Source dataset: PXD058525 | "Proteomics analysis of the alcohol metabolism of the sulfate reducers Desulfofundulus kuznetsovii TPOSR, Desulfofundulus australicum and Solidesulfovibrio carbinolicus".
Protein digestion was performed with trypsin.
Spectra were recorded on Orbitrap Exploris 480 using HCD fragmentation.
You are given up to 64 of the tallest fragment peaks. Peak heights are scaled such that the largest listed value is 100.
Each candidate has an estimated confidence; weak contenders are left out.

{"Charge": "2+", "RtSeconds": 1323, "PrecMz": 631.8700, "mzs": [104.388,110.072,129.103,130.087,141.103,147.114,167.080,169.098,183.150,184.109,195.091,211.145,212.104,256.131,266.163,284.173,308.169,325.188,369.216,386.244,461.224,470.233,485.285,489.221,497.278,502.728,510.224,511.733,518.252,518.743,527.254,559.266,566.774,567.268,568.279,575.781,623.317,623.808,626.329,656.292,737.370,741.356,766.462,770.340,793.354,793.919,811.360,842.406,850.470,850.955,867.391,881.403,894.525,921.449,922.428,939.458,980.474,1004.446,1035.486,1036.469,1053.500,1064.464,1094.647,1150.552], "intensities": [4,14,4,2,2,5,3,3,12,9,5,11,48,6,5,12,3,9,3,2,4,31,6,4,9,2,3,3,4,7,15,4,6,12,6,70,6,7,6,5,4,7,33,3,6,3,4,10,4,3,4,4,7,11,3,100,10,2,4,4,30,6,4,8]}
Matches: {"PASLQPAIPVNR": "35%", "another sequence or form": "65%"}
Precursor neutral mass: 1261.725 Da
Annotated peaks:
m/z 141.103: a2
m/z 169.098: b2
m/z 256.131: b3
m/z 369.216: b4
m/z 485.285: y4
m/z 497.278: b5
m/z 766.462: y7
m/z 894.525: y8
m/z 1094.647: y10